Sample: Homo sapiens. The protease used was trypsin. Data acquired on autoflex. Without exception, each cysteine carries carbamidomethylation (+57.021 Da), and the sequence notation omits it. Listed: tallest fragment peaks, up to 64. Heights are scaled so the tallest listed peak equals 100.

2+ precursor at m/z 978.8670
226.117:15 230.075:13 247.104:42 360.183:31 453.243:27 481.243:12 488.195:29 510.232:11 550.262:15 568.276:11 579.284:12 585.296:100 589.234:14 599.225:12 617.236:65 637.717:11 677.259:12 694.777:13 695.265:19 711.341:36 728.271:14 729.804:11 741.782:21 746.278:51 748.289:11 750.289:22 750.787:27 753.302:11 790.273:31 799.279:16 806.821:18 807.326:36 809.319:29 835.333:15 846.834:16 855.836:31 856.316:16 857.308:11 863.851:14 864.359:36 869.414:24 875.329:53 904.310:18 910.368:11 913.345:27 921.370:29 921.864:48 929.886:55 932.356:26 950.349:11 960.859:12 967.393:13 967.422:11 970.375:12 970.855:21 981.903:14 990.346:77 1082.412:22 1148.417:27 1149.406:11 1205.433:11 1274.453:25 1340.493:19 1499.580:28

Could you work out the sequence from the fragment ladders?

Since the precursor at m/z 978.8670 has charge 2+, its neutral mass is 1955.719 Da.

Take water plus a proton (19.018) as the start and read the y series from the C-terminus:
y2 247.104: +228.086 = a gap that may be M + P, or N + N (this step gives no order)
y3 360.183: +113.079 = L/I
y5 585.296: +225.113 = a gap that may be P + Q (this step gives no order)
y 809.319: +224.023 = an open gap
y 910.368: +101.049 = T
y 967.393: +57.025 = G
y 1082.412: +115.019 = D
y 1340.493: +258.081 = possibly E + E
From the end of the y ladder to the whole peptide (MH+): 616.23 = an open gap

b series, N-terminal residue first, counted from a proton (1.007):
b 488.195: +487.188 = an open gap
b 617.236: +129.041 = E
b 746.278: +129.042 = E
b 875.329: +129.051 = E
b 990.346: +115.017 = D
b 1148.417: +158.071 = a gap that may be A + S, or G + T (this step gives no order)
b 1205.433: +57.016 = G

Across the two ladders, b 1205.433 to the complement of y 585.296: 167.00 = S(+79.97)

These steps get as far as [487.188 Da]EEEDGTGS(ph)[225.113 Da]L[228.086 Da], leaving the gaps open. Any L could be I.

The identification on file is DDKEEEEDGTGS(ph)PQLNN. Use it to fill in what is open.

The gap of 487.188 is DDKE, calculated 487.191.
The gap of 225.113 is PQ, calculated 225.111.
The gap of 228.086 is NN, calculated 228.086.
Whole peptide: calculated 1955.727 Da, measured 1955.719.

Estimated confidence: almost certain
Peak identities: 226.117 PQ internal, 230.075 y_2-NH3, 247.104 y_2, 360.183 y_3, 453.243 PQLN internal, 488.195 b_4, 568.276 y_5-NH3, 585.296 y_5, 599.225 b_5-H2O, 617.236 b_5, 711.341 y_7-H3PO4, 728.271 b_6-H2O, 746.278 b_6, 750.289 b_14-H3PO4++, 750.787 b_14-H3PO4++ isotope, 790.273 b_14-H2O++, 799.279 b_14++, 806.821 b_15-H3PO4++, 807.326 b_15-H3PO4++ isotope, 809.319 y_7, 855.836 b_15++, 857.308 b_7-H2O, 863.851 y_15++, 869.414 y_9-H3PO4, 875.329 b_7, 910.368 y_8, 921.370 y_16++, 921.864 y_16++ isotope, 929.886 p-H3PO4++, 950.349 y_9-NH3, 967.393 y_9, 970.375 p-NH3++, 990.346 b_8, 1082.412 y_10, 1148.417 b_10, 1205.433 b_11, 1274.453 b_12-H3PO4, 1340.493 y_12, 1499.580 b_14-H3PO4